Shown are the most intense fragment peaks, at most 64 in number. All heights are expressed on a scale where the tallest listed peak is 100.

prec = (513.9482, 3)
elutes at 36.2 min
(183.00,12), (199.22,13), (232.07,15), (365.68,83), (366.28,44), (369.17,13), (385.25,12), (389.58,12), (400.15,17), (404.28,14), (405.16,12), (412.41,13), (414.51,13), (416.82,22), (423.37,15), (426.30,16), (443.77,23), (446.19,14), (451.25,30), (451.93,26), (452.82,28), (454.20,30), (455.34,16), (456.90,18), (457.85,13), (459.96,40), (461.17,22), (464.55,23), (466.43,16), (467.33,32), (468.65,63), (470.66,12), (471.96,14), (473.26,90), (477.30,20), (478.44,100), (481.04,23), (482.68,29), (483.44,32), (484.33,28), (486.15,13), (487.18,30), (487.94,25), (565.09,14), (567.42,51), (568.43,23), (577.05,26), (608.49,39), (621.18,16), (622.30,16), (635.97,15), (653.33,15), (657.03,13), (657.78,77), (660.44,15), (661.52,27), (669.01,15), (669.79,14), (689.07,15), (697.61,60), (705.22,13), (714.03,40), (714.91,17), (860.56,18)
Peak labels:
199.22: a(2)
454.20: y(4)
478.44: b(8)-18^2
487.18: b(8)^2
567.42: y(5)
568.43: y(5) iso1
657.78: y(11)^2
669.01: b(11)^2
697.61: b(12)^2
714.03: y(12)^2
Putative peptide: ILDRC[Carbamidomethyl]DSILIHGK
P(correct): 98%
Formula: C66H114N20O20S | Calculated monoisotopic mass: 1538.8239 Da | Intensity explained: 26% | Bonds covered: 6 of 12 | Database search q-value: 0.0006 | Measured neutral mass: 1538.823 Da

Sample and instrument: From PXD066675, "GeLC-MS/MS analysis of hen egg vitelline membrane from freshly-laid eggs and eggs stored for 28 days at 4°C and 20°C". The analysed material came from Gallus gallus. Conditions of this sample: strain: Lohmann Tradition laying hens; material: egg vitelline membrane; time: 28 days storage; treatment: storage at 20 °C. The protease used was trypsin. Source instrument: LTQ Orbitrap Velos. Fragment m/z values are accurate only to about 0.5.